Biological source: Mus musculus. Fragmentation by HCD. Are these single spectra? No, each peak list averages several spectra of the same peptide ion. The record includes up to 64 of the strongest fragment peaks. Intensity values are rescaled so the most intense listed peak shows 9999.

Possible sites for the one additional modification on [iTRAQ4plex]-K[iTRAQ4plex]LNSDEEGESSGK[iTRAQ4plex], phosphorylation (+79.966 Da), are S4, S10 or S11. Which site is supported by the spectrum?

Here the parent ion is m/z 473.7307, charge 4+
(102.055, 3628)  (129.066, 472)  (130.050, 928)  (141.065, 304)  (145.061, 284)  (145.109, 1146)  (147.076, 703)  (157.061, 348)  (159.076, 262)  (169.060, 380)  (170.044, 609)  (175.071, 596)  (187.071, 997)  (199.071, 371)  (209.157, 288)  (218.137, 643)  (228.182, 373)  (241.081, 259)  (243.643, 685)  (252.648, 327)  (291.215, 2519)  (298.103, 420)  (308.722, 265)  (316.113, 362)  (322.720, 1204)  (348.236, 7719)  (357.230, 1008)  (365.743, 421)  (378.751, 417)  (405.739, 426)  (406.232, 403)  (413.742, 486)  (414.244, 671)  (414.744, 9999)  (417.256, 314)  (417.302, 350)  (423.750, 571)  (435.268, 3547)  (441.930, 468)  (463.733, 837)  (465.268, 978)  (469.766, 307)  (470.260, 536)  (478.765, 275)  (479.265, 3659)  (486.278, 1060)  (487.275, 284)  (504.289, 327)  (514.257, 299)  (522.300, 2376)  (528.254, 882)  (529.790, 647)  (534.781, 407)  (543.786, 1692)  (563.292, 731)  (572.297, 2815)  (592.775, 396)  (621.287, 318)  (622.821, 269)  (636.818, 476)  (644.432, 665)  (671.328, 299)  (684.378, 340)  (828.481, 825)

The observation of b(5) 2+ at 463.733, y(4) at 522.300 and b(6) 2+ at 528.254 is consistent with S4 and inconsistent with S10. The assignment to S4 agrees with y(3) at 435.268, y(4) at 522.300 and b(6) 2+ at 528.254, while the assignment to S11 does not. The location is S4: [iTRAQ4plex]-K[iTRAQ4plex]LNS[Phospho]DEEGESSGK[iTRAQ4plex].

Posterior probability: 99%
Interpreted peaks:
b(5)-H3PO4 2+	414.74
y(2)	348.24
b(6)-H3PO4 2+	479.27
imm(E)	102.06
y(3)	435.27
b(8)-H3PO4 2+	572.30
y(1)	291.22
y(4)	522.30
b(7)-H3PO4 2+	543.79
b(3) 2+	322.72
whole tag	145.11
b(4)-H3PO4 2+	357.23
EG internal	187.07
b(6) 2+	528.25
b(5) 2+	463.73
b(5)-H3PO4	828.48
SS-CO internal	147.08
b(3)	644.43
y(3) 2+	218.14
SS internal	175.07
b(9)-H3PO4 2+	636.82
EEG-H2O internal	298.10
b(7) 2+	592.78
EG-H2O internal	169.06
EEG internal	316.11
b(1)	417.30
SS-H2O internal	157.06
y(4)-H2O 2+	252.65
y(4)-H2O	504.29
b(8) 2+	621.29
y(3)-H2O	417.26
b(1) 2+	209.16
SG internal	145.06
EG-CO internal	159.08